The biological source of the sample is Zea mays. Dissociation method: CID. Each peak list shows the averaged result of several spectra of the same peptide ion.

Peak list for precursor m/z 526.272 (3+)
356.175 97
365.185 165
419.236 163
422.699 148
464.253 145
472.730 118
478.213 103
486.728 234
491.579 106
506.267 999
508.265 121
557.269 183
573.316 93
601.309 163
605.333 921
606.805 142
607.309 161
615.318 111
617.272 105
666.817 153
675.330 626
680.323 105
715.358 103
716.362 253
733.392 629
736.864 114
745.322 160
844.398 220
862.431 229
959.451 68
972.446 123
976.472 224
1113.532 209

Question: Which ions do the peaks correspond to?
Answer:
- 365.185: b(3)
- 419.236: y(3)
- 422.699: b(7)++
- 464.253: b(4)
- 478.213: b(8)-NH3++
- 486.728: b(8)++
- 506.267: y(4)
- 557.269: y(9)++
- 573.316: a(5)
- 601.309: b(5)
- 605.333: y(5)
- 606.805: y(10)++
- 607.309: y(10)++ iso1
- 666.817: y(11)-NH3++
- 675.330: y(11)++
- 715.358: b(6)
- 716.362: y(6)-NH3
- 733.392: y(6)
- 844.398: b(7)
- 862.431: y(7)
- 959.451: y(8)-NH3
- 972.446: b(8)
- 976.472: y(8)
- 1113.532: y(9)

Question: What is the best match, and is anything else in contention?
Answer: NIHVHNEQVSLMR 0.99

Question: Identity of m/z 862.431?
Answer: Peak m/z 862.431 -> y(7): the last 7 residues (EQVSLMR), charge 1+.